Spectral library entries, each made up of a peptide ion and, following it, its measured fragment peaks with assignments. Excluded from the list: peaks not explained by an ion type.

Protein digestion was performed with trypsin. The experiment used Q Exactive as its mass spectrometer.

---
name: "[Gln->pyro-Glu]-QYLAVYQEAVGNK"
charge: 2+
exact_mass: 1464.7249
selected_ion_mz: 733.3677
mz: [129.10, 130.09, 136.08, 147.11, 185.13, 247.11, 258.11, 261.16, 275.10, 292.13, 311.13, 318.18, 329.15, 360.19, 388.19, 417.24, 459.22, 488.28, 492.21, 599.32, 617.31, 728.36, 745.39, 908.44]
abundance: [296, 125, 364, 172, 46, 63, 34, 77, 41, 147, 33, 268, 61, 233, 999, 195, 337, 86, 78, 36, 46, 47, 89, 295]
assignment: ["y1-H2O+", "y1-NH3+", "immonium Y", "y1+", "int. LA", "a2+", "int. QE", "y2+", "b2+", "int. YQ", "int. QEA-H2O", "y3+", "int. QEA", "a3+", "b3+", "y4+", "b4+", "y5+", "int. YQEA", "y6-H2O+", "y6+", "y7-NH3+", "y7+", "y8+"]
Posterior probability: 0.99

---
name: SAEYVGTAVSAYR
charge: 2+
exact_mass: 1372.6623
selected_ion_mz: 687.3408
mz: [102.05, 131.08, 136.08, 159.08, 175.12, 265.12, 288.12, 293.11, 392.19, 423.19, 451.18, 496.25, 595.32, 666.35, 767.39, 806.42, 824.43, 923.49, 1086.54]
abundance: [157, 304, 269, 553, 117, 45, 513, 143, 36, 59, 55, 53, 70, 86, 83, 68, 999, 338, 150]
assignment: ["immonium E", "a2+", "immonium Y", "b2+", "y1+", "int. EY-CO", "b3+", "int. EY", "y3-NH3+", "a4+", "b4+", "y4+", "y5+", "y6+", "y7+", "y8-H2O+", "y8+", "y9+", "y10+"]
Posterior probability: 0.99